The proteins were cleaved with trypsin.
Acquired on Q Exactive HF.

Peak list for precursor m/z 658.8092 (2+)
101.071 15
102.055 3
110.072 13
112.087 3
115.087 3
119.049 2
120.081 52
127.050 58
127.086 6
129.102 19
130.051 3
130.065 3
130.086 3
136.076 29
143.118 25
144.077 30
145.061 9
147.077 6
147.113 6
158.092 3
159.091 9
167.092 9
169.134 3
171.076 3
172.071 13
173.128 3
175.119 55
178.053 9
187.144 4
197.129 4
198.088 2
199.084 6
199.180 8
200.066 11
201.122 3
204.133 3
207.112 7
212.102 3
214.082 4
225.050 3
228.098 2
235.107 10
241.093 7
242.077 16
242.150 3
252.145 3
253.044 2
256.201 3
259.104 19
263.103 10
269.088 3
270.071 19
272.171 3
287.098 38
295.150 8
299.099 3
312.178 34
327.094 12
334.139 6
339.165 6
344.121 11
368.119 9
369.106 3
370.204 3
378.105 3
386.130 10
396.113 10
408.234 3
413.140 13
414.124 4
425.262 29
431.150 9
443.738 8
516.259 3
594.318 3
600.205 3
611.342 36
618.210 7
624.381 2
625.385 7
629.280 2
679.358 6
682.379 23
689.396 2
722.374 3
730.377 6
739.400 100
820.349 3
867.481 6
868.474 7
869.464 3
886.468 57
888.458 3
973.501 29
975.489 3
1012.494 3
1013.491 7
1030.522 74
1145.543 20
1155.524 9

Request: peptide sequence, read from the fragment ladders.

The neutral mass of the precursor (m/z 658.8092, 2+) is 1315.604 Da.

From a start of water plus a proton (19.018), the y ions read from the C-terminal end:
y1 175.119: +156.101 = R
y2 312.178: +137.059 = H
y3 425.262: +113.084 = L/I
y4 611.342: +186.080 = W
y5 682.379: +71.037 = A
y6 739.400: +57.021 = G
y7 886.468: +147.068 = F
y8 973.501: +87.033 = S
y9 1030.522: +57.021 = G
y10 1145.543: +115.021 = D
The gap from the last y ion to the whole peptide (MH+) is 171.07, which corresponds to N with the terminal +57.02

For the b series, read from the N-terminus and start from a proton (1.007):
b1 172.071: +171.064 = N with the terminal +57.02
b2 287.098: +115.027 = D
b3 344.121: +57.023 = G
b4 431.150: +87.029 = S

The peptide assignment is [+57.0215]-NDGSFGAWLHR, for which the calculated mass is 1315.606 Da. Note that the steps do not separate L from I.

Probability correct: 85%
Fragment assignments:
y1 175.119
y2 312.178
y3 425.262
y4 611.342
y5 682.379
y6 739.400
y6++ 370.204
y7 886.468
y7++ 443.738
y8 973.501
y9 1030.522
y10 1145.543
b1 172.071
b2 287.098
b3 344.121
b4 431.150
y1-NH3 158.092
y2-NH3 295.150
y3-NH3 408.234
y4-NH3 594.318
y6-NH3 722.374
y9-NH3 1013.491
b2-H2O 269.088
b2-NH3 270.071
b3-NH3 327.094
b4-H2O 413.140
b4-NH3 414.124
b6-NH3 618.210
a1 144.077
a2 259.104
GS-H2O internal 127.050
GS internal 145.061
SF-CO internal 207.112
SF internal 235.107
imm H 110.072
imm R-NH3 112.087
imm F 120.081
imm W 159.091